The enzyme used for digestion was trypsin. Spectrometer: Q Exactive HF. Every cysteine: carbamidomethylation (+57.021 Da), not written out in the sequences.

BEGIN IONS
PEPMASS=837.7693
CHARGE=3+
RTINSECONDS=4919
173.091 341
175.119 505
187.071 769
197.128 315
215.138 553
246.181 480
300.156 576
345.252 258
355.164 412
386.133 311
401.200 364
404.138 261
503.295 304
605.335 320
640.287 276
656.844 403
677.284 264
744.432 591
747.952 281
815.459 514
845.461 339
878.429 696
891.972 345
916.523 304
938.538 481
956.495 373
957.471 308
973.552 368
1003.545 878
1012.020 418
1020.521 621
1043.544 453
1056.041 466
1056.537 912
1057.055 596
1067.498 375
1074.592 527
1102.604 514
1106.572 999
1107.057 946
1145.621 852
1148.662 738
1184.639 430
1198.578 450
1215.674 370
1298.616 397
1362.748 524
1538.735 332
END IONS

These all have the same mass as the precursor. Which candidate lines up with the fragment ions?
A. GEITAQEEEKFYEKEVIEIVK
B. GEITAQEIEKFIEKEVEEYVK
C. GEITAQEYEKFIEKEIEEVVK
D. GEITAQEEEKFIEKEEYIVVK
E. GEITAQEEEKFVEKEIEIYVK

GEITAQEYEKFIEKEIEEVVK, choice C. b and y ions matched in the spectrum: 9 for A, 9 for B, 16 for C, 10 for D and 9 for E.

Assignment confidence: 99%
Identified fragments:
246.181	y(2)
345.252	y(3)
845.461	y(7)
973.552	y(8)
1102.604	y(9)
1215.674	y(10)
1362.748	y(11)
891.972	y(14)²⁺
956.495	y(15)²⁺
1020.521	y(16)²⁺
1056.041	y(17)²⁺
1106.572	y(18)²⁺
187.071	b(2)
300.156	b(3)
401.200	b(4)
1538.735	b(13)
1012.020	y(16)-NH3²⁺
640.287	b(11)-NH3²⁺
1056.537	y(17)²⁺ iso1